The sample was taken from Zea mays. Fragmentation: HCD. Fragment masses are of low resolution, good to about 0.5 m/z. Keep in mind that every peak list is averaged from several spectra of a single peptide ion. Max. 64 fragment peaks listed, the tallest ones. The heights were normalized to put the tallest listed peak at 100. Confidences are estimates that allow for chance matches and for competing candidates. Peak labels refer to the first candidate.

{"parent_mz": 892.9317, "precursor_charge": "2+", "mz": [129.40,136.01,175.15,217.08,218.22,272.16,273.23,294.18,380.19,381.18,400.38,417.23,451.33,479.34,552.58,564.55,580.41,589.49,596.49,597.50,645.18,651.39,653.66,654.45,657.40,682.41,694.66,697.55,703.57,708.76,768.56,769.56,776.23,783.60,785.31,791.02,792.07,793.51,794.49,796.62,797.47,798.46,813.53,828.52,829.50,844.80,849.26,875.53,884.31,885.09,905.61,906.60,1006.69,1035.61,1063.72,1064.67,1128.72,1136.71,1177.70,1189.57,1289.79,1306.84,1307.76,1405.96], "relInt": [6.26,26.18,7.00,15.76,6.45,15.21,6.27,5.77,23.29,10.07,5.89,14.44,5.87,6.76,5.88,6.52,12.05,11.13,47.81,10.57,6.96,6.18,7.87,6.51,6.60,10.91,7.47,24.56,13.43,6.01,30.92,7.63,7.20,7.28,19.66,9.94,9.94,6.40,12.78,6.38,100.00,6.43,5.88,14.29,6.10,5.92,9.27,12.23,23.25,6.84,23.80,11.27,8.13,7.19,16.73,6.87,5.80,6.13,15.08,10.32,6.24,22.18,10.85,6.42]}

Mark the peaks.
175.15: y(1), 272.16: y(2), 400.38: y(3), 596.49: y(5), 697.55: y(6), 768.56: y(7), 905.61: y(8), 1006.69: y(9), 1063.72: y(10), 1177.70: y(11), 589.49: y(11)(2+), 1306.84: y(12), 1405.96: y(13), 703.57: y(13)(2+), 785.31: y(14)(2+), 217.08: b(2), 380.19: b(3), 479.34: b(4), 1189.57: b(11), 1289.79: y(12)-NH3, 451.33: a(4), 580.41: a(5), 884.31: prec-H2O(2+), 597.50: y(5) M+1, 769.56: y(7) M+1, 906.60: y(8) M+1, 1064.67: y(10) M+1, 1307.76: y(12) M+1

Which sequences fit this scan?
SEYVENGTHATPVQPR, 0.99

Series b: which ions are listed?
b2, b3, b4 and b11.

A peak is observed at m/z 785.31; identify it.
For m/z 785.31, the assignment is y(14)(2+): the last 14 residues (YVENGTHATPVQPR), charge 2+.

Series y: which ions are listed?
y1, y2, y3, y5, y6, y7, y8, y9, y10, y11, y12, y13 and y14.